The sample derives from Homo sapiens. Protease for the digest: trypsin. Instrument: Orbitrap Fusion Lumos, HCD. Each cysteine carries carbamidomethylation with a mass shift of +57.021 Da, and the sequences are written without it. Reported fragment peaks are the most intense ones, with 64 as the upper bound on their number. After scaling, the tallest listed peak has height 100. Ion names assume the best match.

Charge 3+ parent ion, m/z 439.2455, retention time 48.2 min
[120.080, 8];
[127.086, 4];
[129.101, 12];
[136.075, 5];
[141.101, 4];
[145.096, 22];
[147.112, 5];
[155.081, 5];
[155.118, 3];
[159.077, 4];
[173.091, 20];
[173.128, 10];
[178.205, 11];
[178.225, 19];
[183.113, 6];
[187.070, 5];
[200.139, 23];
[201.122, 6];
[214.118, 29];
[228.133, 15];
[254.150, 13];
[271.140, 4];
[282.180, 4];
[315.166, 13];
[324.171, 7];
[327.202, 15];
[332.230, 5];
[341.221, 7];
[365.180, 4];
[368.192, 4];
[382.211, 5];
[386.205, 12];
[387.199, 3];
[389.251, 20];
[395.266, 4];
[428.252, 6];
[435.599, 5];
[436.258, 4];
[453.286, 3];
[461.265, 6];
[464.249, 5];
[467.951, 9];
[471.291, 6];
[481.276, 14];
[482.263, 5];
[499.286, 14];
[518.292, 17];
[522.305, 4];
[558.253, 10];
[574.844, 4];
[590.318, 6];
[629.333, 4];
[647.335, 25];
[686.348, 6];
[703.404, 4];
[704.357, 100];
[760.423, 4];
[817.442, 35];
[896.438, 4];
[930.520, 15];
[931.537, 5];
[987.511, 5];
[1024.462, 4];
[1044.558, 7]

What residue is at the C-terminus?
That is lysine (K).

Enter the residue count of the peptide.
A total of 11 residues.

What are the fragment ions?
m/z 147.112: y1
m/z 389.251: y2
m/z 518.292: y3
m/z 647.335: y4
m/z 324.171: y4++
m/z 704.357: y5
m/z 817.442: y6
m/z 930.520: y7
m/z 1044.558: y8
m/z 173.091: b2
m/z 386.205: b4
m/z 499.286: b5
m/z 129.101: y1-H2O
m/z 629.333: y4-H2O
m/z 315.166: y4-H2O++
m/z 686.348: y5-H2O
m/z 155.081: b2-H2O
m/z 254.150: b3-H2O
m/z 368.192: b4-H2O
m/z 481.276: b5-H2O
m/z 482.263: b5-NH3
m/z 145.096: a2
m/z 471.291: a5
m/z 159.077: int(GE-CO)
m/z 173.128: int(TV-CO)
m/z 183.113: int(TV-H2O)
m/z 187.070: int(GE)
m/z 200.139: int(NL-CO)
m/z 201.122: int(TV)
m/z 214.118: int(VN)
m/z 228.133: int(NL)
m/z 327.202: int(VNL)
m/z 428.252: int(TVNL)
m/z 558.253: int(GEEK(+114.04))

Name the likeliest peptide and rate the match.
- ATVNLLGEEK(+114.04)K: confident

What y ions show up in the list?
y1, y2, y3, y4, y5, y6, y7 and y8.

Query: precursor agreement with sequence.
The calculated m/z equals 439.2454; accordingly, the error equals +0.3 ppm.

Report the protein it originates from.
Receptor expression-enhancing protein 5 (REEP5, Q00765), residues 177 to 187.

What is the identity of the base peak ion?
m/z 704.357 is assigned as y5, that is, the last 5 residues (GEEKK), charge 1+.